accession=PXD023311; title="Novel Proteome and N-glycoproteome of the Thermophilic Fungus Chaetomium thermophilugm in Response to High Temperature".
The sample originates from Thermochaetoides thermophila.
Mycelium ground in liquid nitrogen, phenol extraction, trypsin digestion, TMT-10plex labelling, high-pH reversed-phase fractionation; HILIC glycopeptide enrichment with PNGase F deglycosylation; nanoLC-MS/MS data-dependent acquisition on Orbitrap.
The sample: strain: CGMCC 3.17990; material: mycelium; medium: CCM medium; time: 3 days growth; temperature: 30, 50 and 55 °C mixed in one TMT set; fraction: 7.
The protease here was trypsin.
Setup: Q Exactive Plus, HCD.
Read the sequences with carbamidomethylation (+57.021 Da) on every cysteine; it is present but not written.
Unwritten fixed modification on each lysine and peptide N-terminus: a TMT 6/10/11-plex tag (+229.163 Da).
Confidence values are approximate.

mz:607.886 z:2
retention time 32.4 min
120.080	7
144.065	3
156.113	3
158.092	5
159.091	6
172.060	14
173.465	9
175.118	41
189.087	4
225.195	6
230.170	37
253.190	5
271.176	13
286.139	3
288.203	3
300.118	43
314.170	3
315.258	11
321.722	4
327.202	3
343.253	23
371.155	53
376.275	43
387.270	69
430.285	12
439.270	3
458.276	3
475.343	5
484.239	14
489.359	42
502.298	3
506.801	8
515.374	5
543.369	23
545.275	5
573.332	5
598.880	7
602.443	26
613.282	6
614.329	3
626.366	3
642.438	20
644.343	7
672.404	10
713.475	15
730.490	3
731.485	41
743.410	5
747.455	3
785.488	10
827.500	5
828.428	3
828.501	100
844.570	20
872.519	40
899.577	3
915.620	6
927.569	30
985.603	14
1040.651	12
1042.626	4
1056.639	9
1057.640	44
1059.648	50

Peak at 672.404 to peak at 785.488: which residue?
A residue mass of 113.084, that of leucine or isoleucine (L/I), matches the observed gap of 113.084.

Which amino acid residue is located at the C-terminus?
R = arginine.

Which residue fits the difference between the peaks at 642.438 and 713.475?
The match is alanine (A): gap 71.037, residue mass 71.037.

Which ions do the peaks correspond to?
y1-NH3 at 158.092, y1 at 175.118, intact tag at 230.170, y2-NH3 at 271.176, internal-VAD at 286.139, y2 at 288.203, a1 at 315.258, b1 at 343.253, y3 at 387.270, b2 at 430.285, y4 at 502.298, a3 at 515.374, b3 at 543.369, y5 at 573.332, prec-H2O²⁺ at 598.880, b4 at 642.438, y6 at 672.404, b5 at 713.475, y7 at 785.488, b6 at 828.501, y8 at 872.519, a7 at 899.577, b7 at 927.569, b8 at 1040.651

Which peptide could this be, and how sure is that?
LSIVADVLR
P(correct): 99%
Next best: none found

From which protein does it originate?
J domain-containing protein (CTHT_0059260, G0SD80, Chaetomium thermophilum), residues 119 to 127.

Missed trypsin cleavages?
Zero missed sites.

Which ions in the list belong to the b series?
b1, b2, b3, b4, b5, b6, b7 and b8.

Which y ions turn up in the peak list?
y1, y2, y3, y4, y5, y6, y7 and y8.